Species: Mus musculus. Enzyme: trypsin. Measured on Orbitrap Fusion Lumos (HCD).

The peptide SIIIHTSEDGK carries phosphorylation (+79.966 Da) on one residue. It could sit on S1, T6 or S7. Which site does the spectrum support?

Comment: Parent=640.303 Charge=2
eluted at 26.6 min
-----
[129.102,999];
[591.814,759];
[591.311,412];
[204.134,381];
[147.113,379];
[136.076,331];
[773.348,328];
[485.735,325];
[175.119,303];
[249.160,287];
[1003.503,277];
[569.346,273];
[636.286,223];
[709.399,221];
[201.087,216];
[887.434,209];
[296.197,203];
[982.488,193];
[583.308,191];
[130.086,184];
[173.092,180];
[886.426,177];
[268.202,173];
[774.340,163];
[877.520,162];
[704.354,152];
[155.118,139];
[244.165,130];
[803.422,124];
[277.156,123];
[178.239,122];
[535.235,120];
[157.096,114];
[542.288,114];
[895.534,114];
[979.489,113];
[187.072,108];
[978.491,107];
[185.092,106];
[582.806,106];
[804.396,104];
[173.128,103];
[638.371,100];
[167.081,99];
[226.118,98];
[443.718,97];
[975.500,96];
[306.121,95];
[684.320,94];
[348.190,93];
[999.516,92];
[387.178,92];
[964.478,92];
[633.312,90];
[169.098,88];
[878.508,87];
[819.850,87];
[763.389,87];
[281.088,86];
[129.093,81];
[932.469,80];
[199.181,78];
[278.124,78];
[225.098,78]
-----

There is a fit between y_6 at 636.286, y_7 at 773.348 and y_8 at 886.426 and S1, and none between y_6 at 636.286, y_7 at 773.348 and y_8 at 886.426 and T6. The fragment evidence, y_6 at 636.286, y_7 at 773.348 and y_8 at 886.426, agrees with S1 but not with S7. The peptide is S[+79.9663]IIIHTSEDGK, with the modification on S1.

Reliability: very strong, 99%
Assignments:
129.10  y_1-H2O
130.09  y_1-NH3
147.11  y_1
204.13  y_2
281.09  b_2
296.20  b_3-H3PO4
387.18  y_7++
443.72  y_8++
535.24  y_5
591.31  precursor-H3PO4++
636.29  y_6
773.35  y_7
886.43  y_8
978.49  b_9-H3PO4
979.49  b_9-H3PO4 isotope
982.49  y_9-NH3
999.52  y_9